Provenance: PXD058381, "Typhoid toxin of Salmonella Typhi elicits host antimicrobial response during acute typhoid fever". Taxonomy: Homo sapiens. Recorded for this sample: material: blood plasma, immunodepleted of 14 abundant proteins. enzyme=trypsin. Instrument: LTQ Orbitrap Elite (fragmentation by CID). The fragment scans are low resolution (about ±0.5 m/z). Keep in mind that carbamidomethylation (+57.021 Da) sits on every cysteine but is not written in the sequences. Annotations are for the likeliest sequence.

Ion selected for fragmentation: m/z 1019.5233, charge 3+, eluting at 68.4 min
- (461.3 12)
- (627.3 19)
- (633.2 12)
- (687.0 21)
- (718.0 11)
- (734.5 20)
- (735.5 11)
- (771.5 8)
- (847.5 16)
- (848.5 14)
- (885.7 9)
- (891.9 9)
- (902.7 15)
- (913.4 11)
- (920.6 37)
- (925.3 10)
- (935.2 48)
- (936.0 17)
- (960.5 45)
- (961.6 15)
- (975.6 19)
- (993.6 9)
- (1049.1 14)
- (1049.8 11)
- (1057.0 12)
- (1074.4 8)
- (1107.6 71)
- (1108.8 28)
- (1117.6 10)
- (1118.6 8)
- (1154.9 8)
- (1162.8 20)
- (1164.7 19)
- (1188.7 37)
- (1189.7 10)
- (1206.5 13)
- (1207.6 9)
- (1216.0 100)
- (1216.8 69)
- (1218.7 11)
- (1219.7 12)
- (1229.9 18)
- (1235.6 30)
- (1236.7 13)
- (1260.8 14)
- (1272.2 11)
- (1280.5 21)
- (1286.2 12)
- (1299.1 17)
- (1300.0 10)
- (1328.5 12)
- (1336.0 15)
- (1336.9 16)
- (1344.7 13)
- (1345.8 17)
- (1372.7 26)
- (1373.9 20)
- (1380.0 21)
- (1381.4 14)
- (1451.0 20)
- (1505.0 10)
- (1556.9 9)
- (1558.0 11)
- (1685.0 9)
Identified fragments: 461.3 (y4) | 633.2 (y6) | 734.5 (y7) | 847.5 (y8) | 1107.6 (y10) | 1235.6 (y11) | 1372.7 (y12) | 891.9 (y16 2+) | 935.2 (y17 2+) | 1117.6 (y20 2+) | 1216.0 (y22 2+) | 1280.5 (y23 2+) | 1380.0 (y25 2+) | 920.6 (y25 3+) | 627.3 (b6) | 1188.7 (b11) | 1556.9 (b15) | 975.6 (b18 2+) | 902.7 (b17-H2O 2+) | 687.0 (b13 2+ or y12 2+) | 960.5 (y9 or b9) | 1049.1 (y19 2+ or b19 2+) | 1685.0 (y15 or b16) | 735.5 (y7 iso1) | 1189.7 (b11 iso1) | 1236.7 (y11 iso1) | 1373.9 (y12 iso1) | 1558.0 (b15 iso1)
Sequence: [Formyl]-NGVAQEPVHLDSPAIKHQFLLTGDTQGR (0.55)
Measured neutral mass: 3055.548 Da